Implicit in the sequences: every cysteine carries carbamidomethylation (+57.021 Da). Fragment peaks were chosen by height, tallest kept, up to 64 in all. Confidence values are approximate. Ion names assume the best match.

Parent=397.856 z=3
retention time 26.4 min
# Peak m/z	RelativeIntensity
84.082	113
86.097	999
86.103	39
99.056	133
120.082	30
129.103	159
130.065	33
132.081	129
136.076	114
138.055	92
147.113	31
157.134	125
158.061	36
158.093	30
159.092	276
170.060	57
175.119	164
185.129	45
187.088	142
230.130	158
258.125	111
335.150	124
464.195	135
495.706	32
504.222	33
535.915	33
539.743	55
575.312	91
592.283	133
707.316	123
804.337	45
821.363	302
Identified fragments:
84.082,imm(K-NH3)
86.097,imm(L/I)
157.134,a2
158.093,y1-NH3
159.092,imm(W)
175.119,y1
185.129,b2
230.130,int(AW-CO)
258.125,int(AW)
335.150,y2
464.195,y3
495.706,y7-NH3²⁺
504.222,y7²⁺
539.743,y8²⁺
592.283,y4
707.316,y5
804.337,y6-NH3
821.363,y6
Proposed peptide: IAWNDKECR, firm, 99%
Modifications: only the fixed ones
Chemical formula: C50H78N16O16S
Explained intensity: 73%
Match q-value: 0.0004
Organism: Dreissena polymorpha
Residues the ladder does not order: none

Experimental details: The sample was taken from Dreissena polymorpha. Enzyme used for proteolysis: trypsin. MS instrument: Q Exactive HF.